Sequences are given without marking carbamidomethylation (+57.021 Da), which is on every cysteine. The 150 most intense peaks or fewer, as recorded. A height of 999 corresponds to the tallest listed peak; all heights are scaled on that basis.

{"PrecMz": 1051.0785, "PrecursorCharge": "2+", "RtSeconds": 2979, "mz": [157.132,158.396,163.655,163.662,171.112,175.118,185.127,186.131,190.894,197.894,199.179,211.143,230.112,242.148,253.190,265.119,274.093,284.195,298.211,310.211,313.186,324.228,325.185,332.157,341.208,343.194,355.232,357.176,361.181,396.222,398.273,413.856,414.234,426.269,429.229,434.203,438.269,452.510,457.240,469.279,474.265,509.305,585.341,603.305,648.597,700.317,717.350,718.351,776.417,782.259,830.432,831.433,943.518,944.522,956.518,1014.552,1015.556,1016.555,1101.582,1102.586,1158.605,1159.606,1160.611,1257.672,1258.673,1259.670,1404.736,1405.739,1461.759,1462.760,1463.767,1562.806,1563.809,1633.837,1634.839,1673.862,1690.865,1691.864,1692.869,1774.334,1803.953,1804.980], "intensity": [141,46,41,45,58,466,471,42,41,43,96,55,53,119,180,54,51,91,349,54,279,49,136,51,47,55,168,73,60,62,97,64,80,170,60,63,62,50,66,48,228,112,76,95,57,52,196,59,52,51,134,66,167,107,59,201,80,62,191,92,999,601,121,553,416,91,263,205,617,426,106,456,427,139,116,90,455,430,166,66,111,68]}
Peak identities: 175.118 = y1+ +R; 361.181 = y3+ +AD; 474.265 = y4+ +L; 603.305 = y5+ +E; 717.350 = y6+ +N; 830.432 = y7+ +L; 943.518 = y8+ +I; 1014.552 = y9+ +A; 1101.582 = y10+ +S; 1158.605 = y11+ +G; 1257.672 = y12+ +V; 1404.736 = y13+ +F; 1461.759 = y14+ +G; 1562.806 = y15+ +T; 1633.837 = y16+ +A; 1690.865 = y17+ +G; 1803.953 = y18+ +I; 185.127 = b2+ +IA; 298.211 = b3+ +I; 457.240 = y4-NH3+; 700.317 = y6-NH3+; 157.132 = a2+; 171.112 = internal-IG; 230.112 = internal-GAT; 242.148 = internal-IGA; 284.195 = internal-IIG; 343.194 = internal-IGAT; 355.232 = internal-AIIG; 357.176 = internal-LNE; 186.131 = b2+ 13C; 718.351 = y6+ 13C; 831.433 = y7+ 13C; 944.522 = y8+ 13C; 1015.556 = y9+ 13C; 1016.555 = y9+ 13C2; 1102.586 = y10+ 13C; 1159.606 = y11+ 13C; 1160.611 = y11+ 13C2; 1258.673 = y12+ 13C; 1259.670 = y12+ 13C2; 1405.739 = y13+ 13C; 1462.760 = y14+ 13C; 1463.767 = y14+ 13C2; 1563.809 = y15+ 13C; 1634.839 = y16+ 13C; 1691.864 = y17+ 13C; 1692.869 = y17+ 13C2
Match: IAIIGATGFVGSAILNELADR
Match confidence: near certain, 99%
Precursor error: -7.4 ppm; Matched intensity: 80%; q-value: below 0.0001; Taxon: Flavobacterium johnsoniae; Observed mass: 2100.142 Da

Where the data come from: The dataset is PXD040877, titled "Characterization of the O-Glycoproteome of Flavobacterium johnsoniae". Sample species: Flavobacterium johnsoniae UW101. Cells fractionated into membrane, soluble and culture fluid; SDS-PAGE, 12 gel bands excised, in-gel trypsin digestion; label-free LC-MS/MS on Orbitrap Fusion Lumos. Conditions of this sample: strain: UW101; material: soluble fraction; extract: SDS-PAGE gel bands, trypsin digest. The peptides result from digestion with trypsin. Acquired on Orbitrap Fusion Lumos.